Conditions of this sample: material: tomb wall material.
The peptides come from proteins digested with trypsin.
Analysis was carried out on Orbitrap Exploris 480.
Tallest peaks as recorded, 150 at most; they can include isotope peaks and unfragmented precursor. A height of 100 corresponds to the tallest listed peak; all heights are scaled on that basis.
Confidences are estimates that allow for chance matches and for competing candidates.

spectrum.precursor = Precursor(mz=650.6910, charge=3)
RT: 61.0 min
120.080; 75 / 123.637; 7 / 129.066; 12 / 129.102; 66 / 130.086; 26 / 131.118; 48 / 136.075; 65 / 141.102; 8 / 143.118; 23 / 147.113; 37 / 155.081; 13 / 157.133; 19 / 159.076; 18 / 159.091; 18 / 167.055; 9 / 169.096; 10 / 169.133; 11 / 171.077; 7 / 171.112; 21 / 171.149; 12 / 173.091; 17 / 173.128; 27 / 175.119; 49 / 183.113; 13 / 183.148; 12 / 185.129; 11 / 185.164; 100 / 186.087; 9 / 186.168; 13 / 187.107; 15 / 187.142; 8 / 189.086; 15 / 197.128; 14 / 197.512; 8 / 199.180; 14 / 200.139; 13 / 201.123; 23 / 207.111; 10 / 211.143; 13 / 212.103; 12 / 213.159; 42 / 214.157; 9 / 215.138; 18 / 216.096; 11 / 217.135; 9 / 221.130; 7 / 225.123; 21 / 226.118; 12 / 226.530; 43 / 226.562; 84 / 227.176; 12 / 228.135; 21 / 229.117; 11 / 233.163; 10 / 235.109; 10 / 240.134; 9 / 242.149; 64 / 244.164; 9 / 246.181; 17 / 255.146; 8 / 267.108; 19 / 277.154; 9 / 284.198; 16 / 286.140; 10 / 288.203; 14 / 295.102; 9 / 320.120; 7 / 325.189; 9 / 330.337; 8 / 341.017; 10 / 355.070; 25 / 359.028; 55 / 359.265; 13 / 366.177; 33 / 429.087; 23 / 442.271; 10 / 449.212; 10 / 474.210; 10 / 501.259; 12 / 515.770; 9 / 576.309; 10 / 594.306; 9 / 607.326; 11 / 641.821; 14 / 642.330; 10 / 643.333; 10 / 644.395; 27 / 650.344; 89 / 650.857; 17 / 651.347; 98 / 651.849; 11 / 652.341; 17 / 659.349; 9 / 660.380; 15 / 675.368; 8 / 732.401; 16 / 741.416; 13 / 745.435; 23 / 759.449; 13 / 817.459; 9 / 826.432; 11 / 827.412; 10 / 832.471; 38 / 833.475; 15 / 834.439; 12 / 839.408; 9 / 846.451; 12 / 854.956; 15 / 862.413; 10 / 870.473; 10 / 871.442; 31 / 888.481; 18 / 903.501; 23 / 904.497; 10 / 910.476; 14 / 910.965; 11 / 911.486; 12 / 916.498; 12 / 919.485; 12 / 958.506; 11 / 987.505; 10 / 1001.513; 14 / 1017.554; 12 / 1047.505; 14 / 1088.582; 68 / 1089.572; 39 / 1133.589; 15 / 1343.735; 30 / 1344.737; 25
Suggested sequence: LQVEHPITEASTGIDLVK, near certain, 99%
Modifications: none; Explained intensity: 21%; Cleavages seen: 10 of 17
Identified fragments: 129.102 y1-H2O, 130.086 y1-NH3, 147.113 y1, 214.157 a2, 225.123 b2-NH3, 242.149 b2, 246.181 y2, 359.265 y3, 515.770 b9-NH3²⁺, 594.306 b11-H2O²⁺, 607.326 b5, 644.395 y6, 732.401 y14-NH3²⁺, 745.435 y7, 817.459 b7, 832.471 y8, 833.475 y8 isotope, 846.451 y16-NH3²⁺, 854.956 y16²⁺, 903.501 y9, 904.497 y9 isotope, 910.476 y17-NH3²⁺, 1133.589 y11, 1343.735 y13, 1344.737 y13 isotope